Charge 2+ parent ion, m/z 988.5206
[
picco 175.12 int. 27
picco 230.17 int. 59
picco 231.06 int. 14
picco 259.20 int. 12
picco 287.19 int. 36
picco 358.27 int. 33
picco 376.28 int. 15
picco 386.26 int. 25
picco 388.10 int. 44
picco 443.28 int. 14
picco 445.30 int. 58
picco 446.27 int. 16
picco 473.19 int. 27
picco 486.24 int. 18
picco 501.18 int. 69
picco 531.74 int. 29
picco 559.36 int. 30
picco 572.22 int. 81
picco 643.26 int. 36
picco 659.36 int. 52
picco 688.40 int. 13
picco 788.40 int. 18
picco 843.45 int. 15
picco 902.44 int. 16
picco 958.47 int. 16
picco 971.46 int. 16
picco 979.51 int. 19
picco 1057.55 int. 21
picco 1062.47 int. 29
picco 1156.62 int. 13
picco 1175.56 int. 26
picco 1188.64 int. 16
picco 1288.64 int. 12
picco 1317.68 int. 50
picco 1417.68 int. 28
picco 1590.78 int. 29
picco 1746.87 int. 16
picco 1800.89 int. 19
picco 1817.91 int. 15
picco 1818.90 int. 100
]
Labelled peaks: 175.12: y1 +R, 446.27: y4 +LAS, 559.36: y5 +I, 688.40: y6 +E, 1188.64: y10, 1317.68: y11 +E, 1590.78: y14 +GTD, 287.19: b1 +[TMT6plex]-G, 386.26: b2 +V, 443.28: b3 +G, 659.36: b5 +TD, 788.40: b6 +E, 902.44: b7 +N, 1062.47: b8 +C[Carbamidomethyl], 1175.56: b9 +L, 1288.64: b10 +I, 1417.68: b11 +E, 259.20: a1, 358.27: a2, 979.51: precursor-H2O++, 230.17: intact tag
Peptide candidates:
1. [TMT6plex]-GVGTDENC[Carbamidomethyl]LIEILASR (high)
Elemental formula: C80[13C]4H143N22[15N]O29S | Precursor error: +1.0 ppm | Share of listed intensity explained: 47% | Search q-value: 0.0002 | Taxon: Homo sapiens | Stretches of unproven order: T4-D5, L13-S15

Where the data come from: The sample was prepared from Homo sapiens. Conditions of this sample: material: lung tissue; clinical group: never-smoker lung adenocarcinoma without EGFR or ALK alteration; extract: tryptic peptides, high-pH reversed-phase fraction, global proteome; fraction: 13. Protein digestion was performed with trypsin. Recorded with HCD fragmentation (instrument: Q Exactive).